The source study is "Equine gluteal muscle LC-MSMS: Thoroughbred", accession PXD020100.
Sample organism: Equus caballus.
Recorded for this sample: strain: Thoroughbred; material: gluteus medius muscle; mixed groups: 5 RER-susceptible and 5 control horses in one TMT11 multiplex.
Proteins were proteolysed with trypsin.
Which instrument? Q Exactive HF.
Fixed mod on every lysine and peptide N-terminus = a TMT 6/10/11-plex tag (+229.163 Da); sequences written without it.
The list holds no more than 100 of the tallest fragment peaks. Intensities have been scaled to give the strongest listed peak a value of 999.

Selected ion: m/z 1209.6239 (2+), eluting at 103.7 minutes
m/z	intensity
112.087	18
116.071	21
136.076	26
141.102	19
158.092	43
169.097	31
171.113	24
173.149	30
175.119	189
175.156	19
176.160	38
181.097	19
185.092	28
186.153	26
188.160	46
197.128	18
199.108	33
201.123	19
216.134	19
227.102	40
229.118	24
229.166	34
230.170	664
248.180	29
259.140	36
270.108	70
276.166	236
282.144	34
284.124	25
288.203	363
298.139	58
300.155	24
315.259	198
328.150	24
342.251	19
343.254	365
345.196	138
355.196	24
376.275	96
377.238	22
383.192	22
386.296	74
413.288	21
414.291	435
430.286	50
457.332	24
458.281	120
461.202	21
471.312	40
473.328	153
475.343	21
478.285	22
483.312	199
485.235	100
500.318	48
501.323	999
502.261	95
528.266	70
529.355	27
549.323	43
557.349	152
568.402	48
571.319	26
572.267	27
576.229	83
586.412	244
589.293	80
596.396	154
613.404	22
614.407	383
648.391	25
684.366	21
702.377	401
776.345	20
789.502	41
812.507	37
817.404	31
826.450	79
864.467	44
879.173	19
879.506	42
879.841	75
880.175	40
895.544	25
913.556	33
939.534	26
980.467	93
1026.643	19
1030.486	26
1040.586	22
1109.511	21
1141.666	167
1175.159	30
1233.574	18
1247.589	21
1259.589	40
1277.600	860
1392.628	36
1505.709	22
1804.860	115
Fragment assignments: y1 +R = 175.119 | y2 +T = 276.166 | y4 +PE = 502.261 | y5 +S = 589.293 | y6 +I = 702.377 | y7 +D = 817.404 | y8 +Y = 980.467 | y9 +E = 1109.511 | y11 +PA = 1277.600 | y12 +D = 1392.628 | y13 +L = 1505.709 | y16 +PTT = 1804.860 | b1 +L = 343.254 | b2 +A = 414.291 | b3 +S = 501.323 | b4 +L = 614.407 | b6 +PT = 812.507 | b7 +T = 913.556 | b8 +L = 1026.643 | b9 +D = 1141.666 | y1-NH3 = 158.092 | y2-NH3 = 259.140 | y4-NH3 = 485.235 | y5-NH3 = 572.267 | y6-H2O = 684.366 | y11-H2O = 1259.589 | b3-H2O = 483.312 | b4-H2O = 596.396 | b7-H2O = 895.544 | a1 = 315.259 | a2 = 386.296 | a3 = 473.328 | a4 = 586.412 | int. PA-CO = 141.102 | int. PA = 169.097 | int. PT-CO = 171.113 | int. PT-H2O = 181.097 | int. SP = 185.092 | int. PT = 199.108 | int. SL = 201.123 | int. PE = 227.102 | int. LD = 229.118 | int. PTT-H2O = 282.144 | int. DPA = 284.124 | int. PAE = 298.139 | int. PTT = 300.155 | int. PET = 328.150 | int. PAEY = 461.202 | int. PTTLD = 528.266 | int. PAEYD = 576.229 | imm(R-NH3) = 112.087 | imm(Y) = 136.076 | cleaved tag = 230.170
Hits:
  LASLPTTLDPAEYDISPETR: 0.99
Modifications: only the fixed ones
Theoretical neutral mass: 2417.2529 Da
Mass error: -8.1 ppm
Explained intensity: 76%
Bonds covered: 16 of 19
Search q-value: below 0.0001
Observed mass: 2417.233 Da
Residues whose order the peaks leave open: P5-T6, P10-A11, P17-E18